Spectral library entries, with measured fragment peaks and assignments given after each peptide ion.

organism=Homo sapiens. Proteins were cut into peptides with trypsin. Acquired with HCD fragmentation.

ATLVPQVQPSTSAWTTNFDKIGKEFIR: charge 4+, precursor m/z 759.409
    (101.071 | 55) "imm. Q"
    (115.087 | 73)
    (120.081 | 135) "imm. F"
    (129.102 | 47)
    (136.076 | 63)
    (155.081 | 68) "b2-H2O+"
    (159.091 | 183) "imm. W"
    (173.092 | 90) "b2+"
    (183.149 | 210)
    (185.165 | 100)
    (187.144 | 56)
    (198.123 | 96) "internal-PQ-CO"
    (211.144 | 209)
    (216.098 | 59) "internal-TN"
    (226.118 | 558) "internal-PQ"
    (228.134 | 62) "internal-QV"
    (268.165 | 999) "b3-H2O+"
    (286.176 | 261) "b3+"
    (308.195 | 51)
    (325.187 | 292) "internal-VPQ"
    (342.213 | 65)
    (357.249 | 181) "a4+"
    (385.244 | 208) "b4+"
    (453.246 | 319) "internal-PQVQ"
    (652.900 | 67)
    (653.405 | 137)
    (654.914 | 380)
    (701.927 | 103)
    (703.439 | 292)
    (733.376 | 64) "y19+++"
    (734.397 | 93) "y12++"
    (746.374 | 76)
    (749.428 | 101) "y6+"
    (770.397 | 71)
    (784.925 | 168) "y13++"
    (862.524 | 55) "y7+"
    (872.455 | 51)
    (877.965 | 164) "y14++"
    (878.461 | 255) "y14++ 13C"
    (878.781 | 136)
    (884.126 | 462) "y23+++"
    (896.443 | 57)
    (912.444 | 53)
    (913.472 | 81) "y15++"
    (913.985 | 82)
    (917.486 | 64)
    (949.397 | 51)
    (956.997 | 70) "y16++"
    (957.503 | 107) "y16++ 13C"
    (990.605 | 74) "y8+"
    (1007.508 | 101) "y17++"
    (1051.540 | 65)
    (1091.060 | 78) "y19-NH3++"
    (1099.568 | 672) "y19++"
    (1155.089 | 103) "y20-NH3++"
    (1155.590 | 165) "y20-NH3++ 13C"
    (1163.597 | 84) "y20++"
    (1164.095 | 131) "y20++ 13C"
    (1211.778 | 53)
    (1213.120 | 183) "y21++"
    (1213.631 | 300) "y21++ 13C"
    (1214.615 | 82)
    (1305.805 | 78)
    (1308.819 | 248)
Confidence: 99%